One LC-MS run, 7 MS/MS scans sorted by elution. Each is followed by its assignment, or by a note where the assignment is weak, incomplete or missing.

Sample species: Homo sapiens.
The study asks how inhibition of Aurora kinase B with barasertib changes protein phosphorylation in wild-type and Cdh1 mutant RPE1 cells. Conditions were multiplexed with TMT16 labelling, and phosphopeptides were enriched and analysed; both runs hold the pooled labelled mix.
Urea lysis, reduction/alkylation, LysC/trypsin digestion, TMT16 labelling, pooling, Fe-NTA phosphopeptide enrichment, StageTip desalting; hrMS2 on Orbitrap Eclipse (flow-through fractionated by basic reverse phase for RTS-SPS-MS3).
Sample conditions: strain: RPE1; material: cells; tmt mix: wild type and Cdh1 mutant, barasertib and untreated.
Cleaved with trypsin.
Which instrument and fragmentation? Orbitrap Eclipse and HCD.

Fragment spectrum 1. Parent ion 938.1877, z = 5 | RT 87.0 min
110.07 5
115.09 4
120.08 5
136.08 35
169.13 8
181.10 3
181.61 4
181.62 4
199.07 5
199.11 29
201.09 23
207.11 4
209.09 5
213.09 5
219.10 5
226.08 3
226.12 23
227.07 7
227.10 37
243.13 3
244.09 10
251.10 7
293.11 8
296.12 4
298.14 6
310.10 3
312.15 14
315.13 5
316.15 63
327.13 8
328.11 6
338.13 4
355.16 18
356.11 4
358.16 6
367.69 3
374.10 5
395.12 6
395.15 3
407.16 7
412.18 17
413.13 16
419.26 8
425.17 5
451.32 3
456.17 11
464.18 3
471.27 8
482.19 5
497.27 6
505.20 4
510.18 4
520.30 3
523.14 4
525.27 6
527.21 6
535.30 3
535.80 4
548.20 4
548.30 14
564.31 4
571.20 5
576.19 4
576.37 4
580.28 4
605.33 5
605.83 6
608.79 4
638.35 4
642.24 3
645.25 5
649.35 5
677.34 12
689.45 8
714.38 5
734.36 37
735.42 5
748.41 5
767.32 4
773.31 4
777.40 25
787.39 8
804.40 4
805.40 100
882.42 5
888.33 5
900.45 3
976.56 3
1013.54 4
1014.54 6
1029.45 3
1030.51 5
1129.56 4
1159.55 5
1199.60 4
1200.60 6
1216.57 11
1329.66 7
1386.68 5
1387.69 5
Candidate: [TMTpro]-NEEGAPQEGILEDM[Oxidation]PVDPDNEAYEMPS[Phospho]EEGYQDYEPEA
Assignment confidence: very weak, 35%
Alternatives: [TMTpro]-NEEGAPQEGILEDMPVDPDNEAYEM[Oxidation]PSEEGY[Phospho]QDYEPEA (very weak, 15%); [TMTpro]-NEEGAPQEGILEDM[Oxidation]PVDPDNEAYEMPSEEGYQDY[Phospho]EPEA (very weak, 15%); [TMTpro]-NEEGAPQEGILEDM[Oxidation]PVDPDNEAYEMPSEEGY[Phospho]QDYEPEA (very weak, 15%); anything else (very weak, 20%)
Localization is not certain.
Peaks accounted for (first sequence): 136.08 = imm Y, 201.09 = y2-H2O, 219.10 = y2, 226.12 = int GAP, 298.14 = y3-H2O, 312.15 = int PVD, 315.13 = int QEG, 316.15 = y3, 327.13 = int PDN, 328.11 = int DPD, 355.16 = int PQE, 358.16 = int LED, 407.16 = int YQD, 412.18 = int PQEG, 419.26 = b1, 456.17 = int PDNE, 464.18 = int GYQD, 505.20 = int LEDM[Oxidation], 520.30 = a2, 523.14 = int PS[Phospho]EE, 525.27 = int PQEGI, 527.21 = int PDNEA, 548.30 = b2, 638.35 = int PQEGIL, 649.35 = a3, 677.34 = b3, 734.36 = b4, 777.40 = a5, 787.39 = b5-H2O, 805.40 = b5, 1030.51 = b7, 1159.55 = b8, 1216.57 = b9, 1329.66 = b10
Probable co-eluting peptide: [TMTpro]-AVTLHDQGTAQWADLSSQFYLR/3 at m/z 937.82, with 576.37 = b3, 689.45 = b4, 900.45 = y7, 1013.54 = y8, 1199.60 = y10

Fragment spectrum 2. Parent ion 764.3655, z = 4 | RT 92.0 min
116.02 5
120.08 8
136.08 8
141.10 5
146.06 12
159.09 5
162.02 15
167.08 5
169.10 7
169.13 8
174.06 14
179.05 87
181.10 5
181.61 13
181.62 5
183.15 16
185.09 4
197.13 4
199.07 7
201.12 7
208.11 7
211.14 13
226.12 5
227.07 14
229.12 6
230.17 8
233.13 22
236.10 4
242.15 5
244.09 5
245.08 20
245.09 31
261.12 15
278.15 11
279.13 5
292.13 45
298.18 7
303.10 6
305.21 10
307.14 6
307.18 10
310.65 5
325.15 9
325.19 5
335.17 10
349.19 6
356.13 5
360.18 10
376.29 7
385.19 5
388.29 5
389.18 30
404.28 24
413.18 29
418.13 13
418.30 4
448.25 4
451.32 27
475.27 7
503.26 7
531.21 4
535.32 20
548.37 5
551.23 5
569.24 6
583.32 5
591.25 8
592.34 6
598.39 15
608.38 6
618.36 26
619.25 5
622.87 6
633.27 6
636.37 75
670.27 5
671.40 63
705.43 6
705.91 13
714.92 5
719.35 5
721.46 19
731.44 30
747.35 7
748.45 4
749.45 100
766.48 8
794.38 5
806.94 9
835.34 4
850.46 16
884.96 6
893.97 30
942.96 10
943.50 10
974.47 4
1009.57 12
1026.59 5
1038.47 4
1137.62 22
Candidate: [Acetyl]-MEDLDQSPLVSSSDS[Phospho]PPRPQPAFK[TMTpro]
Assignment confidence: moderate, 70%
Alternatives: [Acetyl]-MEDLDQSPLVSSS[Phospho]DSPPRPQPAFK[TMTpro] (very weak, 25%)
Localization is not certain.
Peaks accounted for (first sequence): 120.08 = imm F, 146.06 = a1, 174.06 = b1, 298.18 = int SPL, 303.10 = b2, 305.21 = tag ion, 418.13 = b3, 451.32 = y1, 531.21 = b4, 598.39 = y2, 622.87 = y8++, 671.40 = y9++, 705.91 = y10-H3PO4++, 749.45 = y4-NH3, 766.48 = y4, 806.94 = y12-H3PO4++, 850.46 = y13-H3PO4++, 893.97 = y14-H3PO4++, 942.96 = y14++, 943.50 = y15-H3PO4++

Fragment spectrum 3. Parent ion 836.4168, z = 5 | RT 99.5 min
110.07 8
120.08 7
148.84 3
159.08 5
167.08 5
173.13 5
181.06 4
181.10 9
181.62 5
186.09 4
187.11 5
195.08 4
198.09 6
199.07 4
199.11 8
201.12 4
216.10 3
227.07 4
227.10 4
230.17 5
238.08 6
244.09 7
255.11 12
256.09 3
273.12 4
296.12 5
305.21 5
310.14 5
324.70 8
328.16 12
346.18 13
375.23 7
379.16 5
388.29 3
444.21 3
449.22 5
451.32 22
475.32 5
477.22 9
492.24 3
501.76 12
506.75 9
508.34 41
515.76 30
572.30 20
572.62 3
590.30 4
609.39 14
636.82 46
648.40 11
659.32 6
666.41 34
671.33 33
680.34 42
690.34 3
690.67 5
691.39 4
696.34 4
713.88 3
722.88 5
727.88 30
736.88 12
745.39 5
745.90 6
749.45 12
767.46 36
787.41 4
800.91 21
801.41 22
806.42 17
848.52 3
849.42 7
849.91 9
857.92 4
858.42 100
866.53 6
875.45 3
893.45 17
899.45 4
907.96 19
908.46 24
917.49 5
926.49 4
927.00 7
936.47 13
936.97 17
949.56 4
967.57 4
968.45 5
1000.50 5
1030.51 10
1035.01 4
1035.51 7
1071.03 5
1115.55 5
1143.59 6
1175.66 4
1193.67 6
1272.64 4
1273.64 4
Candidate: [TMTpro]-GISEDSHLESLQDVGQSAAPTFMIS[Phospho]PETVTGTGK[TMTpro]
Assignment confidence: moderate, 75%
Alternatives: [TMTpro]-GISEDSHLESLQDVGQS[Phospho]AAPTFMISPETVTGTGK[TMTpro] (very weak, 15%); [TMTpro]-GISEDSHLESLQDVGQSAAPT[Phospho]FMISPETVTGTGK[TMTpro] (very weak, 5%)
Localization is not certain.
Peaks accounted for (first sequence): 110.07 = imm H, 120.08 = imm F, 159.08 = int SA, 173.13 = int IS-CO, 181.10 = int PT-H2O, 186.09 = int GQ, 198.09 = int QS-H2O, 199.11 = int PT, 201.12 = int IS, 216.10 = int QS, 227.10 = int PE, 244.09 = int QD, 255.11 = int GQS-H2O, 273.12 = int GQS, 305.21 = tag ion, 324.70 = y4-H2O++, 328.16 = int PTF-H2O, 346.18 = int PTF, 375.23 = y5-H2O++, 444.21 = int SLQD, 451.32 = y1, 475.32 = b2, 477.22 = int PTFM, 506.75 = b7-H2O++, 508.34 = y2, 515.76 = b7++, 572.30 = b8++, 590.30 = int PTFMI, 609.39 = y3, 636.82 = b9++, 648.40 = y4-H2O, 666.41 = y4, 671.33 = b10-H2O++, 680.34 = b10++, 691.39 = b4, 727.88 = b11-H2O++, 736.88 = b11++, 749.45 = y5-H2O, 767.46 = y5, 800.91 = b12++, 801.41 = b12++ isotope, 806.42 = b5, 848.52 = y6-H2O, 849.42 = b13-H2O++, 849.91 = b13-NH3++, 858.42 = b13++, 866.53 = y6, 875.45 = b6-H2O, 893.45 = b6, 899.45 = b14-NH3++, 907.96 = b14++, 908.46 = b14++ isotope, 926.49 = y15-H3PO4++, 927.00 = y15-H3PO4++ isotope, 936.47 = b15++, 936.97 = b15++ isotope, 949.56 = y7-H2O, 967.57 = y7, 1000.50 = b16++, 1030.51 = b7, 1035.01 = b17-H2O++, 1035.51 = b17-NH3++, 1071.03 = b18-NH3++, 1143.59 = b8, 1175.66 = y9-H2O, 1193.67 = y9, 1272.64 = b9, 1273.64 = b9 isotope

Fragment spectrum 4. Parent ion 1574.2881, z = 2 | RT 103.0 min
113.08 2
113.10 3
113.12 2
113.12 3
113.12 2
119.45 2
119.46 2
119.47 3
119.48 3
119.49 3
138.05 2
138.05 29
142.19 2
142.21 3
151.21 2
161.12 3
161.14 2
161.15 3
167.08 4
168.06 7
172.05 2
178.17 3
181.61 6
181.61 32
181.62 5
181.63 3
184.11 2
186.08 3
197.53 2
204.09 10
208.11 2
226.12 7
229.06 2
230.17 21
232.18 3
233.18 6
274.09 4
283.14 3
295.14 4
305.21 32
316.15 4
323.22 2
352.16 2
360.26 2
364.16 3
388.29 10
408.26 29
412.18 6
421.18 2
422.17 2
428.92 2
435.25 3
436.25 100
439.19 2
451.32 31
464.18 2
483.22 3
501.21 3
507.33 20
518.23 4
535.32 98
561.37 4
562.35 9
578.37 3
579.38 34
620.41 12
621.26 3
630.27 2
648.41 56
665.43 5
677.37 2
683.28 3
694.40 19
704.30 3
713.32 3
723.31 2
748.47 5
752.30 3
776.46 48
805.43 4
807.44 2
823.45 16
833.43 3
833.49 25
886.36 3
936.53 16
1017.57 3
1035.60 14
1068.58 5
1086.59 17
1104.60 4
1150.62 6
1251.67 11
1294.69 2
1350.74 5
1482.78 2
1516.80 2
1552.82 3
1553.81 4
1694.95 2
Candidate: [TMTpro]-MVIQGPSS[Phospho]PQGEAMVTDVLEDQK[TMTpro]
Assignment confidence: strong, 95%
Peaks accounted for: 226.12 = int PQ, 283.14 = int QGP, 305.21 = tag ion, 316.15 = int VTD, 408.26 = a1, 412.18 = int PQGE, 436.25 = b1, 451.32 = y1, 483.22 = int PQGEA, 507.33 = a2, 535.32 = b2, 561.37 = y2-H2O, 562.35 = y2-NH3, 579.38 = y2, 620.41 = a3, 648.41 = b3, 677.37 = y3-NH3, 694.40 = y3, 748.47 = a4, 776.46 = b4, 805.43 = y4-H2O, 823.45 = y4, 833.49 = b5, 936.53 = y5, 1017.57 = b7, 1035.60 = y6, 1086.59 = b8-H3PO4, 1150.62 = y7, 1251.67 = y8, 1350.74 = y9, 1552.82 = y11, 1553.81 = y11 isotope

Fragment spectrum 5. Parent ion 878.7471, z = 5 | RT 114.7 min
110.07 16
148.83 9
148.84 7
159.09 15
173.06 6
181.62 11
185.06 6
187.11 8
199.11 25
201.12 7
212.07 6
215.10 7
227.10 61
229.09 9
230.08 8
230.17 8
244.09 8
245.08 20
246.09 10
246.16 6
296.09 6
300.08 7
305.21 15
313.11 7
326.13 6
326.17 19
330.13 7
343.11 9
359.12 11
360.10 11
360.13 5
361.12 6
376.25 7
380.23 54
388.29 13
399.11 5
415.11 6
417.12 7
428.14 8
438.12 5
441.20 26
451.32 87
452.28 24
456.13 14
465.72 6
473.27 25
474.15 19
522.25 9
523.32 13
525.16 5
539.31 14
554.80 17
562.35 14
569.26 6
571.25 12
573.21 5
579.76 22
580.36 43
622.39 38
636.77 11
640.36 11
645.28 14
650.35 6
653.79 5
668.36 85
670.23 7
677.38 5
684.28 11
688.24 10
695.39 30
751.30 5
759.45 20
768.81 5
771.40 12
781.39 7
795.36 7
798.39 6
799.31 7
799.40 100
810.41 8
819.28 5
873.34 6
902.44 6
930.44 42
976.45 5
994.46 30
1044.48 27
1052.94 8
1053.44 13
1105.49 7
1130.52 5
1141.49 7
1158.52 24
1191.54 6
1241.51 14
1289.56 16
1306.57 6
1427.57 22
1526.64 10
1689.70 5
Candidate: [TMTpro]-FSEMMNNMGGDEDVDLPEVDGADDDS[Phospho]QDS[Phospho]DDEK[TMTpro]
Assignment confidence: strong, 90%
Peaks accounted for: 230.08 = int GGD, 244.09 = int DGA, 246.09 = int MGG, 305.21 = tag ion, 326.17 = int DLP, 330.13 = int DVD, 359.12 = int GGDE, 360.10 = int DED, 360.13 = int MNN, 361.12 = int MGGD, 417.12 = int GDED, 441.20 = int PEVD, 451.32 = y1, 452.28 = b1, 539.31 = b2, 562.35 = y2-H2O, 569.26 = int PEVDGA, 580.36 = y2, 640.36 = a3, 650.35 = b3-H2O, 668.36 = b3, 677.38 = y3-H2O, 695.39 = y3, 771.40 = a4, 781.39 = b4-H2O, 799.40 = b4, 810.41 = y4, 902.44 = a5, 930.44 = b5, 994.46 = y6-H3PO4, 1044.48 = b6, 1130.52 = a7, 1141.49 = b7-NH3, 1158.52 = b7, 1289.56 = b8

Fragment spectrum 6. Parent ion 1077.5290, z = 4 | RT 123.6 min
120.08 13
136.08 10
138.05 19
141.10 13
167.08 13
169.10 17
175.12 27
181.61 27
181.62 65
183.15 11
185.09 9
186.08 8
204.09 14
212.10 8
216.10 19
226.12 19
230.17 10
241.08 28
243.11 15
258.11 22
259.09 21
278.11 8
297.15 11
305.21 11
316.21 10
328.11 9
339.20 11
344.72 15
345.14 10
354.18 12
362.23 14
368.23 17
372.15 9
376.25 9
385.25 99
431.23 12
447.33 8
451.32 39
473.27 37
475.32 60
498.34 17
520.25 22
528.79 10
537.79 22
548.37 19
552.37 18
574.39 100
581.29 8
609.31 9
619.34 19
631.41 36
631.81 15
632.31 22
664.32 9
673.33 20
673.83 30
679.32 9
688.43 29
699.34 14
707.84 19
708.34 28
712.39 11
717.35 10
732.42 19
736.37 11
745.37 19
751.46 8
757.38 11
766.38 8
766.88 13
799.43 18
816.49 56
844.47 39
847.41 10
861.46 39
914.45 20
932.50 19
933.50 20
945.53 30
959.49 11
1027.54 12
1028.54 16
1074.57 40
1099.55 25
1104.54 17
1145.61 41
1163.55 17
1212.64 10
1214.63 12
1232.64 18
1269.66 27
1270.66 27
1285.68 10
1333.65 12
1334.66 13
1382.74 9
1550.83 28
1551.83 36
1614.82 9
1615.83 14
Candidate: [TMTpro]-GLVGGQEEASQEAGLPAGAGPS[Phospho]PTFPALGIGM[Oxidation]DSC[Carbamidomethyl]VIPLR
Assignment confidence: moderate, 75%
Alternatives: [TMTpro]-GLVGGQEEASQEAGLPAGAGPSPT[Phospho]FPALGIGM[Oxidation]DSC[Carbamidomethyl]VIPLR (very weak, 15%)
Localization is not certain.
Peaks accounted for (first sequence): 120.08 = imm F, 175.12 = y1, 226.12 = int PAG, 243.11 = int GGQ, 258.11 = int EAG, 297.15 = int PAGA, 305.21 = tag ion, 339.20 = int AGLP, 345.14 = int SQE, 354.18 = int PAGAG, 362.23 = b1, 368.23 = y3-NH3, 372.15 = int GGQE, 385.25 = y3, 447.33 = a2, 475.32 = b2, 498.34 = y4, 574.39 = b3, 631.41 = b4, 688.43 = b5, 816.49 = b6, 844.47 = y7, 945.53 = b7, 959.49 = y8, 1074.57 = b8, 1099.55 = y10-CH4SO, 1145.61 = b9, 1163.55 = y10, 1212.64 = y11-CH4SO, 1214.63 = b10-H2O, 1232.64 = b10, 1269.66 = y12-CH4SO, 1270.66 = y12-CH4SO isotope, 1333.65 = y12, 1334.66 = y12 isotope, 1382.74 = y13-CH4SO, 1550.83 = y15-CH4SO, 1551.83 = y15-CH4SO isotope, 1614.82 = y15, 1615.83 = y15 isotope
Probable co-eluting peptide: [TMTpro]-AQDIEAGDGTTSVVIIAGSLLDSC[Carbamidomethyl]TK[TMTpro]/3 at m/z 1077.25, with 451.32 = y1, 552.37 = y2, 619.34 = b3, 712.39 = y3, 732.42 = b4, 799.43 = y4, 861.46 = b5, 914.45 = y5, 932.50 = b6, 1027.54 = y6, 1104.54 = b8

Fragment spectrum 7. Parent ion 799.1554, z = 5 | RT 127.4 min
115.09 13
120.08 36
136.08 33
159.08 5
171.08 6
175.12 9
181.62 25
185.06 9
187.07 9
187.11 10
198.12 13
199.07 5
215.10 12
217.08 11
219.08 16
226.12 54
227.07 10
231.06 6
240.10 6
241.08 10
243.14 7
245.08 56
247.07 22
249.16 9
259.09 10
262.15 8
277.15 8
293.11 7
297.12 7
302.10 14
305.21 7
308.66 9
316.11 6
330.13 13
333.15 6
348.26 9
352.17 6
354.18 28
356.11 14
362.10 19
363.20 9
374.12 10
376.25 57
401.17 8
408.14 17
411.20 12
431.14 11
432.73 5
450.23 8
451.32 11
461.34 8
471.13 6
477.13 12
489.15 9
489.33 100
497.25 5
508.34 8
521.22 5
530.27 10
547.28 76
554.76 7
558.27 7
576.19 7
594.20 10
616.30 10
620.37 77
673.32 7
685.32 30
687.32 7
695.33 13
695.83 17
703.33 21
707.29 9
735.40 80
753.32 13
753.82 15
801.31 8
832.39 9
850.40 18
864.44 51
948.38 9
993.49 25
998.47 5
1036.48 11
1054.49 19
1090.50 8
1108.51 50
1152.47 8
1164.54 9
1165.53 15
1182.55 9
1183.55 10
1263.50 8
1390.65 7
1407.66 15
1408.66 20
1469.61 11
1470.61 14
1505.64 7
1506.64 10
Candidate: [TMTpro]-ALMDEEDMDDVVDADEYLIPQQGFFSS[Phospho]PSTSR
Assignment confidence: very strong, 98%
Peaks accounted for: 120.08 = imm F, 136.08 = imm Y, 159.08 = int DA-CO, 175.12 = y1, 187.07 = int DA, 187.11 = int DV-CO, 198.12 = int PQ-CO, 215.10 = int DV, 217.08 = int DE-CO, 219.08 = int MD-CO, 226.12 = int PQ, 227.07 = int DE-H2O, 231.06 = int DD, 241.08 = int EE-H2O, 245.08 = int DE, 247.07 = int MD, 249.16 = int YL-CO, 259.09 = int EE, 262.15 = y2, 277.15 = int YL, 293.11 = int EY, 302.10 = int DAD, 305.21 = tag ion, 308.66 = y6-H3PO4++, 316.11 = int ADE, 330.13 = int DDV, 333.15 = int QGF, 348.26 = a1, 352.17 = y7-H3PO4++, 354.18 = int PQQ, 356.11 = int DEE-H2O, 362.10 = int DMD, 363.20 = y3, 374.12 = int DEE, 376.25 = b1, 401.17 = int VDAD, 408.14 = int DEY, 411.20 = int PQQG, 431.14 = int DADE, 450.23 = y4, 461.34 = a2, 477.13 = int DMDD, 489.15 = int DEED, 489.33 = b2, 521.22 = int DEYL, 547.28 = y5, 558.27 = int PQQGF, 616.30 = y6-H3PO4, 620.37 = b3, 703.33 = y7-H3PO4, 735.40 = b4, 753.32 = y13++, 753.82 = y13++ isotope, 801.31 = y7, 850.40 = y8-H3PO4, 864.44 = b5, 948.38 = y8, 993.49 = b6, 1054.49 = y10-H3PO4, 1090.50 = b7-H2O, 1108.51 = b7, 1152.47 = y10, 1182.55 = y11-H3PO4, 1183.55 = y11-H3PO4 isotope, 1263.50 = y11-NH3, 1407.66 = y13-H3PO4, 1408.66 = y13-H3PO4 isotope, 1469.61 = b10, 1470.61 = b10 isotope, 1505.64 = y13, 1506.64 = y13 isotope